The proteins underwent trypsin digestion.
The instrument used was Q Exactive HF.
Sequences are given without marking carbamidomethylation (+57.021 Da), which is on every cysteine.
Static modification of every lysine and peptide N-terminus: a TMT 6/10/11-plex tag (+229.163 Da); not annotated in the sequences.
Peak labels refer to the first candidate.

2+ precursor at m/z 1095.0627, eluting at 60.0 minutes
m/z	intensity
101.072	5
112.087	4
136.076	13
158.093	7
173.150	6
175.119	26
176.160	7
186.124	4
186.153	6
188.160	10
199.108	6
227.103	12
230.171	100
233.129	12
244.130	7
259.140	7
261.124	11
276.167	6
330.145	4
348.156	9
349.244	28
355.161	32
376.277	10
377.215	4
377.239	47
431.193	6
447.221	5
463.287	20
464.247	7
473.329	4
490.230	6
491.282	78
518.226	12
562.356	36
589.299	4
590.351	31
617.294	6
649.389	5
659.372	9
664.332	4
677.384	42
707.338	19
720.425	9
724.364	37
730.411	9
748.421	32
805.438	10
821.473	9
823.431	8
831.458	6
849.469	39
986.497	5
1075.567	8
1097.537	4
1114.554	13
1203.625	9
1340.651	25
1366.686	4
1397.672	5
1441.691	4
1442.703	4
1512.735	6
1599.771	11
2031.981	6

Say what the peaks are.
175.119 y1, 276.167 y2, 377.215 y3, 464.247 y4, 724.364 y6, 823.431 y7, 986.497 y8, 1114.554 y9, 1340.651 y11, 1441.691 y12, 1512.735 y13, 1599.771 y14, 377.239 b1, 491.282 b2, 590.351 b3, 677.384 b4, 748.421 b5, 849.469 b6, 1075.567 b8, 1203.625 b9, 1366.686 b10, 158.093 y1-NH3, 259.140 y2-NH3, 447.221 y4-NH3, 707.338 y6-NH3, 1097.537 y9-NH3, 659.372 b4-H2O, 730.411 b5-H2O, 831.458 b6-H2O, 349.244 a1, 463.287 a2, 562.356 a3, 649.389 a4, 720.425 a5, 821.473 a6, 199.108 TP internal, 227.103 PE internal, 233.129 PY-CO internal, 261.124 PY internal, 330.145 PYS-H2O internal, 348.156 PYS internal, 355.161 PEQ internal, 518.226 PEQY internal, 617.294 PEQYV internal, 101.072 immonium Q, 112.087 immonium R-NH3, 136.076 immonium Y, 230.171 cleaved tag, 1442.703 y12 13C

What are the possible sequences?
{"FNVSATPEQYVPYSTTR": "very high"}

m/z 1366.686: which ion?
mz=1366.686; ion=b10; description=the first 10 residues (FNVSATPEQY), charge 1+

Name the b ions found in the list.
b1, b2, b3, b4, b5, b6, b8, b9 and b10.

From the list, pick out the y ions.
y1, y2, y3, y4, y6, y7, y8, y9, y11, y12, y13 and y14.